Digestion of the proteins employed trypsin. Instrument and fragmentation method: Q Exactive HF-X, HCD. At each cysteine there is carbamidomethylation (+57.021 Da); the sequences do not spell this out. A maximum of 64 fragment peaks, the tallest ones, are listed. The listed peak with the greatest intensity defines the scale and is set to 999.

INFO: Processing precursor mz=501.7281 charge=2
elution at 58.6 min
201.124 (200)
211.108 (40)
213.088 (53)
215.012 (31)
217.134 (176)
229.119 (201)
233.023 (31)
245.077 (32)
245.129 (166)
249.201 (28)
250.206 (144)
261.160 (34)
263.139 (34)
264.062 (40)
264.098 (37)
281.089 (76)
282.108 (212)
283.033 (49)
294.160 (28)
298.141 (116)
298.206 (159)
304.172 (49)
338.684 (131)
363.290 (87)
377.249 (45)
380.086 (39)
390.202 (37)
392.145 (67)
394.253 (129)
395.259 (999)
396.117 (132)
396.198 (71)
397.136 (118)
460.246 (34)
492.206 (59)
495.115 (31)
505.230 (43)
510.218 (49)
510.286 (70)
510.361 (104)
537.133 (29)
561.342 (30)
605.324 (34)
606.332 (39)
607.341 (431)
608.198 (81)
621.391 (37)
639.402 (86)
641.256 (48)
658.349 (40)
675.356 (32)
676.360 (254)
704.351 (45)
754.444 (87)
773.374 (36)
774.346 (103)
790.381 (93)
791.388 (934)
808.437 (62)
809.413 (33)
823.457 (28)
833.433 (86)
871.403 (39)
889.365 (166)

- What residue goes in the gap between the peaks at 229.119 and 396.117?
  Measured gap 166.998 versus residue mass 166.998: a match to serine (S) with phosphorylation.

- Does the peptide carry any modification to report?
  Yes, the peptide carries phosphorylation on S3 and a SILAC label on K8.

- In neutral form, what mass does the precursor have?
  It comes to 1001.442 Da, via (m/z − 1.00728) × 2.

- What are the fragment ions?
  298.206: y(2) +FK[+4.0251], 395.259: y(3) +P, 510.286: y(4) +D, 607.341: y(5) +P, 304.172: y(5)²⁺, 889.365: y(7) +DS[+79.9663], 229.119: b(2) +LD, 396.117: b(3) +S[+79.9663], 608.198: b(5) +PD, 377.249: y(3)-H2O, 676.360: y(6)-H3PO4, 338.684: y(6)-H3PO4²⁺, 791.388: y(7)-H3PO4, 396.198: y(7)-H3PO4²⁺, 211.108: b(2)-H2O, 298.141: b(3)-H3PO4, 510.218: b(5)-H3PO4, 201.124: a(2), 213.088: PD internal, 217.134: PF-CO internal, 245.129: PF internal, 283.033: DS[+79.9663] internal, 380.086: DS[+79.9663]P internal, 495.115: DS[+79.9663]PD internal

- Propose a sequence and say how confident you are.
  #1 LDS[+79.9663]PDPFK[+4.0251] (very high)

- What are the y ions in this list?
  y2, y3, y4, y5 and y7.

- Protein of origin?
  Epidermal growth factor receptor substrate 15 (EPS15, P42566), residues 794 to 801.

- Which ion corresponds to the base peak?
  m/z 395.259 is due to y(3), that is, the last 3 residues (PFK), charge 1+.

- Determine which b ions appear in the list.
  b2, b3 and b5.